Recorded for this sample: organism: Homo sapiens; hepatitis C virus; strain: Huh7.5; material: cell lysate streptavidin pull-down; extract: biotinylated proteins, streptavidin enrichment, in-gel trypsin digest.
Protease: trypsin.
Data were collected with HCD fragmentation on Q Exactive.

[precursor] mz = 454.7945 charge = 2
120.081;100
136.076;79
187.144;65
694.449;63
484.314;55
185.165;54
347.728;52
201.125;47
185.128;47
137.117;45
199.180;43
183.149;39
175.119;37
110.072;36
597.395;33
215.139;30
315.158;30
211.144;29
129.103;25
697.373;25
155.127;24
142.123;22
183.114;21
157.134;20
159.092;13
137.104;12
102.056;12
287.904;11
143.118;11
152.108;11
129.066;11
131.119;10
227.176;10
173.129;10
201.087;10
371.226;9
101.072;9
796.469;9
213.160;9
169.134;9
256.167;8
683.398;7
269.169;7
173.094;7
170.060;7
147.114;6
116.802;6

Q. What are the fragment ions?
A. 185.128 (y1), 371.226 (y3), 484.314 (y4), 597.395 (y5), 694.449 (y6), 347.728 (y6++), 215.139 (b2), 187.144 (a2)

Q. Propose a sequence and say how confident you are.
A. {"LTPLLSVR(+10)": "confident"}

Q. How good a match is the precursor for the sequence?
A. m/z calculated: 454.7938. Resulting error: +1.6 ppm.